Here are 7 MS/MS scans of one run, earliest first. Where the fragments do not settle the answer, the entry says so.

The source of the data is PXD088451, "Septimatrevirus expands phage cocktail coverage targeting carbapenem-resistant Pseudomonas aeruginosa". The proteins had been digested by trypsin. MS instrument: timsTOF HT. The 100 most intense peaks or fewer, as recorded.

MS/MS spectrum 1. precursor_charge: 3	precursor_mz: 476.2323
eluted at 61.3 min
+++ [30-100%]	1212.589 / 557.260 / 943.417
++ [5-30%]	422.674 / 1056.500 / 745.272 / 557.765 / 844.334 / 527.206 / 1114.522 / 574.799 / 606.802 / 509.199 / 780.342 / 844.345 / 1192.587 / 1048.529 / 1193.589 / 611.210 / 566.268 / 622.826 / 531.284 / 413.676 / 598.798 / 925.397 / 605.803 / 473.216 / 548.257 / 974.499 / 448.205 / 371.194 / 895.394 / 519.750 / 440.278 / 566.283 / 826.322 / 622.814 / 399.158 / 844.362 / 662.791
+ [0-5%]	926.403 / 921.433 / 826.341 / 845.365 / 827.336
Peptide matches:
  DVVGLVVAM(+15.99)PDGSK with an aluminium ion in place of three protons (+23.958 Da); the site is not settled (0.90)
Precursor neutral mass: 1425.675 Da
Peak assignments: 371.194 b4, 413.676 y8-H2O++, 422.674 y8++, 509.199 y5-H2O, 519.750 y10-H2O++, 527.206 y5, 548.257 y11-H2O++, 557.260 y11++, 557.765 y11++ isotope, 574.799 y12-CH4SO++, 606.802 y12++, 745.272 y7, 826.341 y8-H2O, 844.345 y8, 925.397 y9-H2O, 926.403 y9-H2O isotope, 943.417 y9, 1056.500 y10, 1212.589 y12

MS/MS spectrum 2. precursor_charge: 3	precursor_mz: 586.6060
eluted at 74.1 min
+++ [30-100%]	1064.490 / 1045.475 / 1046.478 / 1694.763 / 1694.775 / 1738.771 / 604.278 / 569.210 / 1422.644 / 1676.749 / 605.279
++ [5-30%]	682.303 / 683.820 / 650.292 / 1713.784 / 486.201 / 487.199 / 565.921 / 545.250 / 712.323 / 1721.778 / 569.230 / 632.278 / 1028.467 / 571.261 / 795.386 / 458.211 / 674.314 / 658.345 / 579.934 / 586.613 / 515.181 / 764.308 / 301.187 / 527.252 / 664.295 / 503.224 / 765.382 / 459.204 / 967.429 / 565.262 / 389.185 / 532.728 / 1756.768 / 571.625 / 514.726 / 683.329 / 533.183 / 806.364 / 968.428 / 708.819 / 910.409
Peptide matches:
  QYTPGFPGDLIEDGPK with an aluminium ion in place of three protons (+23.958 Da) (unlocalised) (0.90)
Precursor neutral mass: 1756.796 Da
Peak assignments: 301.187 y3, 389.185 y7-H2O++, 569.210 y5, 664.295 y6-H2O, 674.314 y13-H2O++, 682.303 y6, 683.329 y13++, 795.386 y7, 806.364 y15-H2O++, 910.409 y8, 967.429 y9, 968.428 y9 isotope, 1064.490 y10

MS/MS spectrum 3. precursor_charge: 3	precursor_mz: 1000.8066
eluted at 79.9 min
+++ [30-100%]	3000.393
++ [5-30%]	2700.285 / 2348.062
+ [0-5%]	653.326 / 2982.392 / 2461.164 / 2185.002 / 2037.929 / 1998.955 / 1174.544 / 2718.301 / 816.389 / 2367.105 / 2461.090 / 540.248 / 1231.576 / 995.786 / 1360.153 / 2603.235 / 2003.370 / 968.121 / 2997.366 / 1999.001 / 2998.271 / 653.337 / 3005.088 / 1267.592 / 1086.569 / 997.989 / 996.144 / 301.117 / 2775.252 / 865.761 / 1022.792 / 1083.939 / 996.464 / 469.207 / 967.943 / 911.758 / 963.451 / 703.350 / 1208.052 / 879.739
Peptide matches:
  GGGEPAAIYFDNSQT(-18.01)GWYLGMDKDGQLK (0.10)
  GGGEPAAIYFD(-18.01)NSQTGWYLGMDKDGQLK (0.05)
  GGGEPAAIYFDNSQTGWYLGMD(-18.01)KDGQLK (0.05)
  GGGEPAAIYFDNSQTGWYLGMDKD(-18.01)GQLK (0.05)
Precursor neutral mass: 2999.398 Da
Peak assignments, assuming the first: 301.117 b4, 469.207 b6, 540.248 b7, 653.326 b8, 816.389 b9, 963.451 b10, 1086.569 y10-H2O, 1174.544 y20++, 2037.929 y18, 2185.002 y19, 2348.062 y20, 2461.164 y21, 2603.235 y23, 2700.285 y24, 3000.393 p

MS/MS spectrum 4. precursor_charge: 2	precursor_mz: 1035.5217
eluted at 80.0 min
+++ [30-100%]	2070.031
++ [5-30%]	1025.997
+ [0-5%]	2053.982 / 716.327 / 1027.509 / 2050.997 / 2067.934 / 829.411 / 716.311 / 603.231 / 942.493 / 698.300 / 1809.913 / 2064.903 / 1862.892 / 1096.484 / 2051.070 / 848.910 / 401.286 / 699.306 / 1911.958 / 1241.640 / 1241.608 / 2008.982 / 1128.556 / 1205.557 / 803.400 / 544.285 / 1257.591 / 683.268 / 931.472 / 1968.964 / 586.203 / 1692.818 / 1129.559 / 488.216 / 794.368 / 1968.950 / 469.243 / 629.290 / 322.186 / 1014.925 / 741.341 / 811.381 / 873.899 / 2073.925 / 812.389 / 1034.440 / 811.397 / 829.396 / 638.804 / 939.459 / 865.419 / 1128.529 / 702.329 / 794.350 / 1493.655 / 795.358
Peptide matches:
  TGTNNDILLDD(-18.01)NGNMVILR (0.20)
  TGTNNDILLD(-18.01)DNGNMVILR (0.20)
Precursor neutral mass: 2069.029 Da
Peak assignments, assuming the first: 401.286 y3, 488.216 b5, 586.203 b6-NH3, 603.231 b6, 698.300 b7-H2O, 699.306 b7-H2O isotope, 716.327 b7, 811.397 b8-H2O, 829.411 b8, 942.493 b9, 1128.556 y10, 1129.559 y10 isotope, 1241.640 y11, 1911.958 y17, 1968.964 y18, 2070.031 p

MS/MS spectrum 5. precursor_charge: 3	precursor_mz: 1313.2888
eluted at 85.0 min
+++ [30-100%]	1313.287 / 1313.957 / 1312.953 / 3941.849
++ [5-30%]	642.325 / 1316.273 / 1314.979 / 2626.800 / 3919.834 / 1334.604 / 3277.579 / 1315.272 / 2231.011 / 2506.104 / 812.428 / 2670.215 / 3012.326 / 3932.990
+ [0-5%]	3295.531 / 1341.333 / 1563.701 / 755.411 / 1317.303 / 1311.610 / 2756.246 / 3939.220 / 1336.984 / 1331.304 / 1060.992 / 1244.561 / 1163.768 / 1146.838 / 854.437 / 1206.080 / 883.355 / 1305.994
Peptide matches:
  KIDENGYM(+15.99)TIEGC(+57.02)PISSYGVFQYSAGQLGLPGDPTR as its M+1 isotope (0.45)
  KIDEN(+0.98)GYM(+15.99)TIEGC(+57.02)PISSYGVFQYSAGQLGLPGDPTR (0.10)
Precursor neutral mass: 3936.845 Da (M+1 peak)
Peak assignments, assuming the first: 642.325 y6, 755.411 y7, 812.428 y8, 1244.561 b22-H2O++, 1312.953 p+++, 1313.287 p+++ isotope, 2231.011 b20, 2506.104 b22, 2756.246 b24, 3012.326 b27, 3277.579 b30-H2O, 3295.531 b30

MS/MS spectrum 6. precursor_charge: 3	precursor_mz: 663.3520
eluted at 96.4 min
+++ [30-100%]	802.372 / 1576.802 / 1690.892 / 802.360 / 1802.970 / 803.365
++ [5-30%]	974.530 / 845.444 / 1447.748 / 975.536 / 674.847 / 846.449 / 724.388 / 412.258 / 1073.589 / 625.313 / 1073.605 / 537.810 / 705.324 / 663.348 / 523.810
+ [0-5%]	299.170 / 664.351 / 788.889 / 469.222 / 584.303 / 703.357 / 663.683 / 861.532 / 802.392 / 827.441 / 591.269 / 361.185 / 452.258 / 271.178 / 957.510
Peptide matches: no confident match
Precursor neutral mass: 1987.034 Da

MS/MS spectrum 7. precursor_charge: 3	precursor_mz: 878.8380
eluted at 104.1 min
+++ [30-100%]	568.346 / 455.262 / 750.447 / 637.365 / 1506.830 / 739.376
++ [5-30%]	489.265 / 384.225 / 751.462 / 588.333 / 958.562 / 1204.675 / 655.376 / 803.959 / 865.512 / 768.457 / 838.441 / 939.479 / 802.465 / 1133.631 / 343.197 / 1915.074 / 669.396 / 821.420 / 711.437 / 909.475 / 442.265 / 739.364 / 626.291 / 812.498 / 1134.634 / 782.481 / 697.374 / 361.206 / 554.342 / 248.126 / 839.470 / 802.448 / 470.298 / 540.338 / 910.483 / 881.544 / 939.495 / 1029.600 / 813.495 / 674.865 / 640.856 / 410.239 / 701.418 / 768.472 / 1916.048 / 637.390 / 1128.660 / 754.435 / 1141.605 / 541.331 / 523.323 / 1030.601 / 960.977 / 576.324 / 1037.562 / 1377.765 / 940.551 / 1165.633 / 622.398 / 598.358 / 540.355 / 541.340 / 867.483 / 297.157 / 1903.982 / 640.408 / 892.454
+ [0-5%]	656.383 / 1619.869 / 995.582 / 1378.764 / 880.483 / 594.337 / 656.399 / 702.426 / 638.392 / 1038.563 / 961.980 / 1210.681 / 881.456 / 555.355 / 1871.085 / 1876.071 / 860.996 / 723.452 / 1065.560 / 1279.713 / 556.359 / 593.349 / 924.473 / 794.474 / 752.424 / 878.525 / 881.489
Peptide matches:
  (+57.02)-IVNAISLPAQSAGNLVAGVTIVQLTQ (0.75)
Precursor neutral mass: 2633.492 Da
Peak assignments: 248.126 y2, 297.157 internal-PAQ, 343.197 y3-H2O, 361.206 y3, 384.225 b3, 410.239 internal-LPAQ, 442.265 internal-TIVQ, 455.262 b4, 489.265 y4, 568.346 b5, 588.333 y5, 637.365 b6-H2O, 655.376 b6, 656.383 b6 isotope, 701.418 y6, 702.426 y6 isotope, 750.447 b7-H2O, 768.457 b7, 802.465 y7, 865.512 b8, 940.551 y9-H2O, 958.562 y9, 1029.600 y10, 1030.601 y10 isotope, 1128.660 y11, 1133.631 b11-H2O, 1134.634 b11-H2O isotope, 1204.675 b12-H2O, 1279.713 b13, 1506.830 b15, 1916.048 b20-H2O